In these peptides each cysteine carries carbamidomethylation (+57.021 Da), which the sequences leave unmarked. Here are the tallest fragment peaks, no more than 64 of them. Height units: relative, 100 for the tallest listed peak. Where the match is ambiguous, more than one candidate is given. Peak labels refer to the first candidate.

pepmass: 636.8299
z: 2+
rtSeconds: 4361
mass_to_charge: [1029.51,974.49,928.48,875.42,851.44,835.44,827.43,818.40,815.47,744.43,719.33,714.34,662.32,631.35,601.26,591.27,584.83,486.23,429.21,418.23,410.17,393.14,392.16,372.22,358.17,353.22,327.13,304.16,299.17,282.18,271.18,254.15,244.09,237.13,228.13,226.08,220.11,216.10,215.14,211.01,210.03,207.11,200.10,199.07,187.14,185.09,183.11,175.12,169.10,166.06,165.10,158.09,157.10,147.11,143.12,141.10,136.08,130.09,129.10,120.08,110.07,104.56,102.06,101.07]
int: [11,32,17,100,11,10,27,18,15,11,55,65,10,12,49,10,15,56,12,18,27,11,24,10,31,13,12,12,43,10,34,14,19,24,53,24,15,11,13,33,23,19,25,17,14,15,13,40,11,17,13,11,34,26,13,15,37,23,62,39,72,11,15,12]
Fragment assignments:
y1	175.12
y2	304.16
y5	591.27
y6	662.32
y7	719.33
y8	818.40
y9	875.42
y10	974.49
b2	157.10
b3	228.13
b4	299.17
y1-NH3	158.09
y9-H2O^2+	429.21
a2	129.10
a4	271.18
int. GAA	200.10
Imm-E	102.06
Candidate peptides:
1. VGAAVGVGAGTEER (confidence 99%)
Chemical formula: C52H89N17O20; Precursor error: -1.4 ppm; Share of listed intensity explained: 36%; Cleavages seen: 10 of 13; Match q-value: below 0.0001; Source protein: Inosine-5'-monophosphate dehydrogenase (guaB, A0ABR4REA7); Position in protein: 218-231; Order taken from the database: V1-G2, G10-E12

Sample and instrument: The analysed material came from Bordetella bronchiseptica. The sample: material: cells; medium: Stainer-Scholte medium. The digesting enzyme was trypsin. Data were collected on Q Exactive.